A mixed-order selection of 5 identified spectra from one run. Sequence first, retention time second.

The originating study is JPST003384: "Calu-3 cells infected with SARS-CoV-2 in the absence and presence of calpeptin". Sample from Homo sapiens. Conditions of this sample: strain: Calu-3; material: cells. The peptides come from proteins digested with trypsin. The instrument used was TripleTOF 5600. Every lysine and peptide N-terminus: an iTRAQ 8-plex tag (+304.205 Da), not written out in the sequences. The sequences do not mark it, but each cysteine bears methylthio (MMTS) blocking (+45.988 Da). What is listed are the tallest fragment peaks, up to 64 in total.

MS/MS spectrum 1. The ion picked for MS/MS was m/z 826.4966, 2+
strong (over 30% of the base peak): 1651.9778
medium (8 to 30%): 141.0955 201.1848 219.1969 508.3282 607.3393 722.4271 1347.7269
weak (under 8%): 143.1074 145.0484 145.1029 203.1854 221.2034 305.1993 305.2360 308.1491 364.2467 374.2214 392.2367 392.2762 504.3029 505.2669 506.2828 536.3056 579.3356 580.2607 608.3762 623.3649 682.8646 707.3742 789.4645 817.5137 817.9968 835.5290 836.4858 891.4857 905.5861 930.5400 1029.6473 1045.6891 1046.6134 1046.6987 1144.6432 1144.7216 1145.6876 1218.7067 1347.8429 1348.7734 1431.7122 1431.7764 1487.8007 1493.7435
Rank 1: SNTPILVDGK
P(correct): 99%
Peak identities:
mz,ion
508.3282,y2 +GK
623.3649,y3 +D
722.4271,y4 +V
835.5290,y5 +L
392.2367,b1 +S
506.2828,b2 +N
607.3393,b3 +T
930.5400,b6 +PIL
1144.6432,b8 +VD
817.5137,y5-H2O
364.2467,a1
579.3356,a3
817.9968,parent-NH3^2+
1651.9778,parent
Recorded at 36.3 min

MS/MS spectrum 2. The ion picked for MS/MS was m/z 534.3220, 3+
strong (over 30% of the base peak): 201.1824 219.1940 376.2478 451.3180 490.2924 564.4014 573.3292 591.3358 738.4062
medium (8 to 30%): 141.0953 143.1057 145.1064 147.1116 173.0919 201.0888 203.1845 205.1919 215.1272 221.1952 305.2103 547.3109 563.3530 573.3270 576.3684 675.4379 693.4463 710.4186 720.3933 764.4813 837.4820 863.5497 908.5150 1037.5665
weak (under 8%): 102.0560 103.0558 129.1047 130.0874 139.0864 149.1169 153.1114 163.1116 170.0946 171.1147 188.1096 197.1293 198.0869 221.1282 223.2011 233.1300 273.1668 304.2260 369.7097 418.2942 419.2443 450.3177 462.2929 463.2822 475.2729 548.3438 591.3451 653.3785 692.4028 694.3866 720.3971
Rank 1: ANTFVAELK
P(correct): 99%
Peak identities:
mz,ion
451.3180,y1 +K
564.4014,y2 +L
693.4463,y3 +E
764.4813,y4 +A
863.5497,y5 +V
376.2478,b1 +A
490.2924,b2 +N
591.3358,b3 +T
738.4062,b4 +F
837.4820,b5 +V
908.5150,b6 +A
1037.5665,b7 +E
675.4379,y3-H2O
573.3292,b3-H2O
720.3971,b4-H2O
462.2929,a2
563.3530,a3
710.4186,a4
171.1147,int(VA)
173.0919,int(AE-CO)
201.0888,int(AE)
102.0560,imm E
305.2103,intact tag
Recorded at 44.3 min

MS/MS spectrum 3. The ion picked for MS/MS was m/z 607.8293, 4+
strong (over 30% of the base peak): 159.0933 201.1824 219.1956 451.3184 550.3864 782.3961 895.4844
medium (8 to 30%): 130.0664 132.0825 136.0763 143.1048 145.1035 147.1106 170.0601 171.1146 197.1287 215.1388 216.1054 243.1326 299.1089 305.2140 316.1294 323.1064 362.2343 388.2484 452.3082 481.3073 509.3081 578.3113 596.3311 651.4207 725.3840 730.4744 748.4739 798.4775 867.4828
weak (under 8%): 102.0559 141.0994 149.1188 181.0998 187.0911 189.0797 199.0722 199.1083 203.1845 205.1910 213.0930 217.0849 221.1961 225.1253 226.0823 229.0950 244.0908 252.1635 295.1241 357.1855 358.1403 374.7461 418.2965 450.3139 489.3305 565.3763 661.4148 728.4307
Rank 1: GFSEGLWEIENNPTVK
P(correct): 99%
Peak identities:
mz,ion
451.3184,y1 +K
550.3864,y2 +V
748.4739,y4 +PT
374.7461,y4^2+
362.2343,b1 +G
509.3081,b2 +F
596.3311,b3 +S
725.3840,b4 +E
782.3961,b5 +G
895.4844,b6 +L
730.4744,y4-H2O
481.3073,a2
867.4828,a6
171.1146,int(GL)
199.1083,int(PT)
215.1388,int(EI-CO)
225.1253,int(EI-H2O)
226.0823,int(EN-H2O)
229.0950,int(NN)
243.1326,int(EI)
244.0908,int(EN)
316.1294,int(WE)
102.0559,imm E
159.0933,imm W
305.2140,intact tag
Recorded at 51.8 min

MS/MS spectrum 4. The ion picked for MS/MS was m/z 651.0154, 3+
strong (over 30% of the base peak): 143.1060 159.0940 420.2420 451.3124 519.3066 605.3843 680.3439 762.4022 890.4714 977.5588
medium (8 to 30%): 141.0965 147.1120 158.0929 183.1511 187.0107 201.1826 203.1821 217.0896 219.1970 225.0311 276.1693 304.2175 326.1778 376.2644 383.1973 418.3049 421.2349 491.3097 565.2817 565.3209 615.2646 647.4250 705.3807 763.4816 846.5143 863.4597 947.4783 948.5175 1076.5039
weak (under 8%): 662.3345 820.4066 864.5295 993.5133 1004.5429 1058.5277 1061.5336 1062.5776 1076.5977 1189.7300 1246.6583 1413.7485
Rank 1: DVWGIEGPIDAAFTR
P(correct): 99%
Peak identities:
mz,ion
276.1693,y2 +TR
680.3439,y6
890.4714,y8 +PI
947.4783,y9 +G
1246.6583,y12 +GIE
420.2420,b1 +D
519.3066,b2 +V
705.3807,b3 +W
762.4022,b4 +G
1004.5429,b6 +IE
158.0929,y1-NH3
662.3345,y6-H2O
1058.5277,y10-H2O
491.3097,a2
159.0940,imm W
Recorded at 57.0 min

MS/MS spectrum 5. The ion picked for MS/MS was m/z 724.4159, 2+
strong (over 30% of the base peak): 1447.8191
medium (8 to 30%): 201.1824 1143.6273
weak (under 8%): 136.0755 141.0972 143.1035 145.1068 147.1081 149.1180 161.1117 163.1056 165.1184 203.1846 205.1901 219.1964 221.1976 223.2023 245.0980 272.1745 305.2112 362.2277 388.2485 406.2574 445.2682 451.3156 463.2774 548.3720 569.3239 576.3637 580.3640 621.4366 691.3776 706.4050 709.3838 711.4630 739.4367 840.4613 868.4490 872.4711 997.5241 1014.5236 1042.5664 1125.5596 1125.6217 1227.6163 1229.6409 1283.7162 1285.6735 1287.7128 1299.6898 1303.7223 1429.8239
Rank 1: TGIYEEK
P(correct): 99%
Peak identities:
mz,ion
451.3156,y1 +K
580.3640,y2 +E
872.4711,y4 +YE
1042.5664,y6 +GI
406.2574,b1 +T
463.2774,b2 +G
576.3637,b3 +I
739.4367,b4 +Y
997.5241,b6 +EE
445.2682,b2-H2O
548.3720,a3
1447.8191,parent
136.0755,imm Y
305.2112,intact tag
Recorded at 31.6 min